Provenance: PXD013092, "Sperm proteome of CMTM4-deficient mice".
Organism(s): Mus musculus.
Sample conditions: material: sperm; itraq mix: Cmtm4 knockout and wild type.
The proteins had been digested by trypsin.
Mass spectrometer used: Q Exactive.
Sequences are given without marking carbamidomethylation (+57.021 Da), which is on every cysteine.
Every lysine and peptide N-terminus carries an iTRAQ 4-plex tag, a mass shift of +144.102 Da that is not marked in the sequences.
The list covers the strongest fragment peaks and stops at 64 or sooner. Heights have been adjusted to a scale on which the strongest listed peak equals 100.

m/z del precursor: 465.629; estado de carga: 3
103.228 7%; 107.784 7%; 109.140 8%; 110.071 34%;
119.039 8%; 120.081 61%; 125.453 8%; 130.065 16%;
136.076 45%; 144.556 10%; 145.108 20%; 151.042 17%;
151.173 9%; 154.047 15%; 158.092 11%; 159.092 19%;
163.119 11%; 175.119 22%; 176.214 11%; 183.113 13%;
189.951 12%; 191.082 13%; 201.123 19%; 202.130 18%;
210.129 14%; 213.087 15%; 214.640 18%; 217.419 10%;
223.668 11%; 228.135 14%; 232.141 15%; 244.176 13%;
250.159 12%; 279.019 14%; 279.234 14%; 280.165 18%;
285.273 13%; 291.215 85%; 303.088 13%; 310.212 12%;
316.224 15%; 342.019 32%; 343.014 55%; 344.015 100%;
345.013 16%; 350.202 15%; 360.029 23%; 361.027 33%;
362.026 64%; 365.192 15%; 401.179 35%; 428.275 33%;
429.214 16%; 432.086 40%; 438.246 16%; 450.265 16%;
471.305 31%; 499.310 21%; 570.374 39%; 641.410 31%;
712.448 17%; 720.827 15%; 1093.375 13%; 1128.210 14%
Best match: VVAGVAAALAHK
ID confidence: 99%
Mods: only the fixed ones
Molecular formula: C58[13C]6H111N17[15N]2O15
Theoretical neutral mass: 1393.8649 Da
Intensity explained: 26%
Bonds covered: 8 of 11
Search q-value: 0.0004
Residues whose order the peaks leave open: V2-G4, A8-L9
Fragment matches:
103.228 7% = ?; 107.784 7% = ?; 109.140 8% = ?; 110.071 34% = immonium H;
119.039 8% = ?; 120.081 61% = ?; 125.453 8% = ?; 130.065 16% = ?;
136.076 45% = ?; 144.556 10% = ?; 145.108 20% = whole tag; 151.042 17% = ?;
151.173 9% = ?; 154.047 15% = ?; 158.092 11% = ?; 159.092 19% = ?;
163.119 11% = ?; 175.119 22% = ?; 176.214 11% = ?; 183.113 13% = ?;
189.951 12% = ?; 191.082 13% = ?; 201.123 19% = ?; 202.130 18% = ?;
210.129 14% = ?; 213.087 15% = ?; 214.640 18% = y2++; 217.419 10% = ?;
223.668 11% = ?; 228.135 14% = internal VAG; 232.141 15% = ?; 244.176 13% = b1+;
250.159 12% = y3++; 279.019 14% = ?; 279.234 14% = ?; 280.165 18% = ?;
285.273 13% = ?; 291.215 85% = y1+; 303.088 13% = ?; 310.212 12% = ?;
316.224 15% = ?; 342.019 32% = ?; 343.014 55% = ?; 344.015 100% = ?;
345.013 16% = ?; 350.202 15% = ?; 360.029 23% = ?; 361.027 33% = ?;
362.026 64% = ?; 365.192 15% = ?; 401.179 35% = ?; 428.275 33% = y2+;
429.214 16% = ?; 432.086 40% = ?; 438.246 16% = ?; 450.265 16% = ?;
471.305 31% = b4+; 499.310 21% = y3+; 570.374 39% = b5+; 641.410 31% = b6+;
712.448 17% = b7+; 720.827 15% = ?; 1093.375 13% = ?; 1128.210 14% = ?